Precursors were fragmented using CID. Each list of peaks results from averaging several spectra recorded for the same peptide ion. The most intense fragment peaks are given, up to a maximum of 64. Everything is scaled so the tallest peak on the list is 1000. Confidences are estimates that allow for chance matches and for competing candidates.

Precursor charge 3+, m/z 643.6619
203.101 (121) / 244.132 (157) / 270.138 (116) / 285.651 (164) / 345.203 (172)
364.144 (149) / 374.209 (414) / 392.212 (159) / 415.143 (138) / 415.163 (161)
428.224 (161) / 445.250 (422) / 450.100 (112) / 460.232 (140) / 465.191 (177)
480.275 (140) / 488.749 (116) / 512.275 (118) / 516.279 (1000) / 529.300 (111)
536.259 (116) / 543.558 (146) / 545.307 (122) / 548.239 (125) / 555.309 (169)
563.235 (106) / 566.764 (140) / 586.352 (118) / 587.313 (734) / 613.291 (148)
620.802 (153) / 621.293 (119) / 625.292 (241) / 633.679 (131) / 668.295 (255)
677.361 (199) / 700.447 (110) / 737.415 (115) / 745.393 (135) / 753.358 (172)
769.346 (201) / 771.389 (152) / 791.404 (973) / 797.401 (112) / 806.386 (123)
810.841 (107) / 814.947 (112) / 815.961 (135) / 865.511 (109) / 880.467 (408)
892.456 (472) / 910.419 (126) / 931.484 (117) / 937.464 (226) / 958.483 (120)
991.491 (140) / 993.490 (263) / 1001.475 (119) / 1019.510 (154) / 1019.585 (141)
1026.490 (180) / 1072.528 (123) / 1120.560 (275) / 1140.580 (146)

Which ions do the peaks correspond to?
[(203.101, "internal TT"), (285.651, "y6-NH3++"), (364.144, "internal SEF"), (374.209, "y3"), (428.224, "y4-NH3"), (445.250, "y4"), (460.232, "b5"), (465.191, "internal SEFT"), (488.749, "y10-NH3++"), (516.279, "y5"), (555.309, "b6-H2O"), (587.313, "y6"), (771.389, "b8-H2O"), (791.404, "y8"), (892.456, "y9"), (993.490, "y10"), (1019.510, "b10-H2O"), (1120.560, "b11-H2O"), (1140.580, "y11")]

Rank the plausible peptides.
GTTLSLSEFTTFGAAAAQR
Posterior probability: 99%

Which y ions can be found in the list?
y3, y4, y5, y6, y8, y9, y10 and y11.